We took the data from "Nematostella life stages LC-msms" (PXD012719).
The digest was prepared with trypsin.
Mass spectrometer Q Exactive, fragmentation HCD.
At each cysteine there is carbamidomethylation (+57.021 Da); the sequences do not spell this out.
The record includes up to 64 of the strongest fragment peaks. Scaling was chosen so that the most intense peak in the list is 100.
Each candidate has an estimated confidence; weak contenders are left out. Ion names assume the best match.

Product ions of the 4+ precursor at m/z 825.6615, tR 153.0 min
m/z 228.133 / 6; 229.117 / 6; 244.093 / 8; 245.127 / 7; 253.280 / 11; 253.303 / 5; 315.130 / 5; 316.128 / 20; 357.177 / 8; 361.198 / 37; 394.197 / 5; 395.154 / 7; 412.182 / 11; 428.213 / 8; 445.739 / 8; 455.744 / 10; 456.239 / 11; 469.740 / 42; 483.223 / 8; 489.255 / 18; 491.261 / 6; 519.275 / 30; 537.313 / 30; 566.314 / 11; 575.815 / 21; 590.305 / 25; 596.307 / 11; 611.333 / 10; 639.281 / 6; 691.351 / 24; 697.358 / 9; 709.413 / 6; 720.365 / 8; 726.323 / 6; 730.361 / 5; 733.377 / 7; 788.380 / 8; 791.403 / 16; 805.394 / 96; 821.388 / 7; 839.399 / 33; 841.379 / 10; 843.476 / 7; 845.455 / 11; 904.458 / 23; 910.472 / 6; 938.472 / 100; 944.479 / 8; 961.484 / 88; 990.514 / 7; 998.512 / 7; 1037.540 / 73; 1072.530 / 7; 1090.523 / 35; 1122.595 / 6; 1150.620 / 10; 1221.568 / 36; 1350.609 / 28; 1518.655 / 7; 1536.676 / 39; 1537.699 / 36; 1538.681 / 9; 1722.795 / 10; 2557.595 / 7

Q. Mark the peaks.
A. 244.09 int AGD, 245.13 y3²⁺, 315.13 int AGDA, 316.13 int WE, 357.18 int LAGD, 361.20 y2, 394.20 y6-H2O²⁺, 469.74 b9²⁺, 489.26 y3, 519.28 b10²⁺, 575.82 b11²⁺, 590.31 y4, 611.33 b12²⁺, 639.28 b6, 691.35 y5, 697.36 b14²⁺, 726.32 b7, 805.39 y6, 839.40 b8, 904.46 y7, 910.47 a9, 938.47 b9, 961.48 y8, 1037.54 b10, 1072.53 y9-H2O, 1090.52 y9, 1150.62 b11, 1221.57 y10, 1350.61 y11, 1536.68 y12, 1722.80 y14

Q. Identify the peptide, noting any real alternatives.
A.
1. FAPHGESLVVLAGDALSVWEMEGVNTTQWR [very high, 99%]

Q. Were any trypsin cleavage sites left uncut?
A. Missed cleavages: none.